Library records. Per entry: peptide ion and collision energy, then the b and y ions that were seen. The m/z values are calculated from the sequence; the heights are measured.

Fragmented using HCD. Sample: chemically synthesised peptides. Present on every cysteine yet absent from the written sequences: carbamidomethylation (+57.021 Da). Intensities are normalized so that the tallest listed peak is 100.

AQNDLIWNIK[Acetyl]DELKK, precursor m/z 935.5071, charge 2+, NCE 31
200.103:24 (b2+) | 275.208:3 (y2+)
314.146:8 (b3+) | 388.292:3 (y3+)
429.173:26 (b4+) | 517.334:8 (y4+)
542.257:15 (b5+) | 608.340:3 (y9++)
632.361:11 (y5+) | 655.341:4 (b6+)
664.882:2 (y10++) | 802.467:20 (y6+)
835.959:3 (y13++) | 915.551:13 (y7+)
1029.594:33 (y8+) | 1215.673:100 (y9+)
1328.757:38 (y10+) | 1441.841:10 (y11+)
1556.868:3 (y12+) | 1670.911:10 (y13+)

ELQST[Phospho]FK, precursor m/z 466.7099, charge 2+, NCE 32
147.113:100 (y1+) | 243.134:10 (b2+)
294.181:37 (y2+) | 562.227:16 (y4+)
690.286:9 (y5+)

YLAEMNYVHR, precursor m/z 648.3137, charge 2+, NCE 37
175.119:44 (y1+) | 277.155:48 (b2+)
312.178:21 (y2+) | 344.680:2 (y5++)
348.192:9 (b3+) | 410.200:2 (y6++)
411.246:15 (y3+) | 474.721:3 (y7++)
574.310:16 (y4+) | 688.353:29 (y5+)
819.393:47 (y6+) | 948.436:36 (y7+)
1019.473:100 (y8+) | 1132.557:13 (y9+)

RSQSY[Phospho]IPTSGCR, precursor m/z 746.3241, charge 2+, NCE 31
175.119:33 (y1+) | 244.140:29 (b2+)
335.150:4 (y2+) | 372.199:28 (b3+)
392.171:21 (y3+) | 459.231:3 (b4+)
479.203:37 (y4+) | 580.251:4 (y5+)
677.304:100 (y6+) | 702.261:16 (b5+)
790.388:15 (y7+) | 815.345:96 (b6+)
912.398:3 (b7+) | 1013.445:22 (b8+)
1033.417:4 (y8+) | 1100.477:4 (b9+)
1120.449:26 (y9+) | 1157.499:4 (b10+)
1317.529:15 (b11+) | 1335.540:21 (y11+)

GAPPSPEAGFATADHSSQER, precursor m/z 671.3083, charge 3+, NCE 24
801.861:44 (y15++) | 845.377:11 (y16++)
893.903:100 (y17++) | 942.430:22 (y18++)